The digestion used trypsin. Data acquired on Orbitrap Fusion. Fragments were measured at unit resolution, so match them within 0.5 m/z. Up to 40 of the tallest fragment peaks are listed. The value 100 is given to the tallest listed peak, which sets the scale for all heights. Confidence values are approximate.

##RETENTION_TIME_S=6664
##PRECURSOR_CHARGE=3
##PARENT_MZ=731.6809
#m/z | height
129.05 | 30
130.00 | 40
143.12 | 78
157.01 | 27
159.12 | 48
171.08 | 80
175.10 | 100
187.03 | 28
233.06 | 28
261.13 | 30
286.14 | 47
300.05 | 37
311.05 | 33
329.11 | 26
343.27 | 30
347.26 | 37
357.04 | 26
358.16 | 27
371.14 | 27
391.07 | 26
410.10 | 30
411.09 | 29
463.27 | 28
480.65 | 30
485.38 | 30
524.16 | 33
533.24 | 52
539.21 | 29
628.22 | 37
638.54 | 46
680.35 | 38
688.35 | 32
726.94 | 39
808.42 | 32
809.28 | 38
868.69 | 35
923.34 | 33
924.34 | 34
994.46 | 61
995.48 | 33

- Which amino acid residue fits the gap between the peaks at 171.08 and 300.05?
  They sit 128.97 apart, and that matches glutamate (E) (residue mass 129.04).

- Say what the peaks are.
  {"y1": 175.10, "y3": 347.26, "y4": 533.24, "y5": 680.35, "y6": 808.42, "y7": 923.34, "y8": 994.46, "b2": 171.08, "b3": 300.05, "b4": 371.14, "b7": 628.22, "b17^2": 924.34, "y1-H2O": 157.01, "y3-H2O": 329.11, "a2": 143.12, "imm. W": 159.12, "y8 isotope": 995.48}

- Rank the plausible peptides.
  1) AVEAGAEVVMELADQFWGDR - very strong, 99%

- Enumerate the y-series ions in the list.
  y1, y3, y4, y5, y6, y7 and y8.

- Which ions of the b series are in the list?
  b2, b3, b4, b7 and b17.